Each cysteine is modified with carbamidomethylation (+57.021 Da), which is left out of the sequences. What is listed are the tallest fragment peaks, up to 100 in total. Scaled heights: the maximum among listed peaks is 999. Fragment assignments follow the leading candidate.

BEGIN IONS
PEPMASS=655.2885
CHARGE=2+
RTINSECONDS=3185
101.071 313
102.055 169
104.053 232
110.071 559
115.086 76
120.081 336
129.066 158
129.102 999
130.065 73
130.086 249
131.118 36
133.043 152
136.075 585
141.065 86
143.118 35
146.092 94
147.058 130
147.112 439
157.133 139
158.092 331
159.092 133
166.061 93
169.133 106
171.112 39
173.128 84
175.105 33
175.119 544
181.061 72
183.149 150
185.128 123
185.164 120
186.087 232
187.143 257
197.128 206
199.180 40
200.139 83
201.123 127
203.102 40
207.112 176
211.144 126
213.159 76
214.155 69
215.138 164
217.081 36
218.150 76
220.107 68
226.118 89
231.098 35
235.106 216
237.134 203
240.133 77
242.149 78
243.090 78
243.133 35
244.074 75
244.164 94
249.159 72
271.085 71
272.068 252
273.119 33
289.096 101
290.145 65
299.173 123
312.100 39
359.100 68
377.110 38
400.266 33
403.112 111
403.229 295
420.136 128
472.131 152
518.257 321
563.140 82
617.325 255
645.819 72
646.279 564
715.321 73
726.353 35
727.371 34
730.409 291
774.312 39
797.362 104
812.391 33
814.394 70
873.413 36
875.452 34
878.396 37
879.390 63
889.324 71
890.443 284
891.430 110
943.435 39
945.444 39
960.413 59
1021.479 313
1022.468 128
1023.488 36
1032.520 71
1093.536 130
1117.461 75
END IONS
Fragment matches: 175.12: y1 +R | 290.15: y2 +D | 403.23: y3 +L | 518.26: y4 +D | 617.33: y5 +V | 730.41: y6 +L | 890.44: y7 +C | 1021.48: y8 +M | 289.10: b2 +QC | 420.14: b3 +M | 158.09: y1-NH3 | 273.12: y2-NH3 | 873.41: y7-NH3 | 271.09: b2-H2O | 272.07: b2-NH3 | 403.11: b3-NH3 | 563.14: b4-NH3 | 774.31: b6-H2O | 101.07: a1 | 646.28: precursor-H2O++ | 104.05: imm M | 133.04: imm C(cam)
Assignment: QCMCLVDLDR
Reliability: 99%
PTMs: only the fixed ones | Molecular formula: C51H88N16O18S3 | Calculated mass: 1308.5625 Da | Precursor error: -0.0 ppm | Explained intensity: 33% | Backbone bonds with an ion: 8 of 9 | From protein: Glutathione S-transferase C-terminal domain-containing protein (GSTCD, Q8NEC7) | Species: Homo sapiens | Neutral mass: 1308.562 Da | Stretches of unproven order: Q1-C2

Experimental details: Organism: Homo sapiens. Recorded for this sample: material: ejaculated spermatozoa. The protease here was trypsin. The data were collected using HCD fragmentation.